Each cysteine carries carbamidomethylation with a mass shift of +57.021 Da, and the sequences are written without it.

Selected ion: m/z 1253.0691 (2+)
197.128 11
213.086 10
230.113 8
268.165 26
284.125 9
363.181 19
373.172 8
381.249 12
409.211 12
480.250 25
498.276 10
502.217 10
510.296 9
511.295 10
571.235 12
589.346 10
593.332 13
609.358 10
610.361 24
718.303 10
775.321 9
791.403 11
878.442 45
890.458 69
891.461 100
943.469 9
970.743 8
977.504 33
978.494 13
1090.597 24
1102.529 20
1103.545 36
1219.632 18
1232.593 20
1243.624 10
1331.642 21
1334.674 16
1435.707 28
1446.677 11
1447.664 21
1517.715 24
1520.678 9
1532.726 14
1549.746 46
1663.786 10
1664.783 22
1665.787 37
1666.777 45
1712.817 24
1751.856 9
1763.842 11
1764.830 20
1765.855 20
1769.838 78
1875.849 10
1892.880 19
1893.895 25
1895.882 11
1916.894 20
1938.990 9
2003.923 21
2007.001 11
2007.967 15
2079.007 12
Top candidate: AAETESFGYNTDEIVSSDIIGMR (0.90)
PTMs: none | Formula: C106H165N27O41S | Theoretical neutral mass: 2504.1377 Da | Precursor mass error: -5.6 ppm | Share of listed intensity explained: 36% | Bonds covered: 15 of 22 | Organism: Pseudoramibacter alactolyticus | Observed mass: 2504.124 Da
Fragment ions: 363.18 = y3, 373.17 = b4, 502.22 = b5, 571.24 = b6-H2O, 589.35 = y5, 718.30 = b7-H2O, 775.32 = b8-H2O, 791.40 = y7, 878.44 = y8, 977.50 = y9, 1090.60 = y10, 1219.63 = y11, 1334.67 = y12, 1435.71 = y13, 1532.73 = y14-NH3, 1549.75 = y14, 1712.82 = y15, 1751.86 = y16-H2O, 1769.84 = y16, 1916.89 = y17, 2003.92 = y18

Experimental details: Species listed for the study: Anaerostipes caccae and Pseudoramibacter alactolyticus. Recorded for this sample: material: cells; time: mid-exponential phase. Proteins were proteolysed with trypsin. Acquisition details: instrument Q Exactive, fragmentation HCD.